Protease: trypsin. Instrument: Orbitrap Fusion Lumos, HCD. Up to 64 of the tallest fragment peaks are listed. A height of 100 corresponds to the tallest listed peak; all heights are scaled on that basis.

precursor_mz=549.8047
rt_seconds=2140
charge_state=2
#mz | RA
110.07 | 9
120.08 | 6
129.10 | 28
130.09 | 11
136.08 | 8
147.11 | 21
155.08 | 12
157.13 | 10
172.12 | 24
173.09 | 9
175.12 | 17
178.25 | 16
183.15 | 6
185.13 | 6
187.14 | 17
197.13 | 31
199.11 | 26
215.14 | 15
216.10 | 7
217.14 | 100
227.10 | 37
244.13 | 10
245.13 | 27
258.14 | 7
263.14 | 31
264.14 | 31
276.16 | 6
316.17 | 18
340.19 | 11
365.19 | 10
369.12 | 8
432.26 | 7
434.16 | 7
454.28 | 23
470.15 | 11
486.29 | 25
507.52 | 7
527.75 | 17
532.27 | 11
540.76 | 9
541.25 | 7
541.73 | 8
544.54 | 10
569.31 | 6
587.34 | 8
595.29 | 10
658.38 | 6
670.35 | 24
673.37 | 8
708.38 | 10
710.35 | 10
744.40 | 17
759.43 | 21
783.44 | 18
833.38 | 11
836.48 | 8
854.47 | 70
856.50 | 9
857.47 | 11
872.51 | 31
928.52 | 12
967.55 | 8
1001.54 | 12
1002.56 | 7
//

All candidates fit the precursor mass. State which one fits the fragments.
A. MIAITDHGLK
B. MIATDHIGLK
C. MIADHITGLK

A, that is, MIAITDHGLK. Matching the b and y ions to the spectrum gives 8 for A, 6 for B and 6 for C.

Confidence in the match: 99%
Fragment matches: 110.07 imm H | 129.10 y1-18 | 130.09 y1-17 | 147.11 y1 | 217.14 a2 | 245.13 b2 | 316.17 b3 | 454.28 y4 | 569.31 y5 | 670.35 y6 | 783.44 y7 | 854.47 y8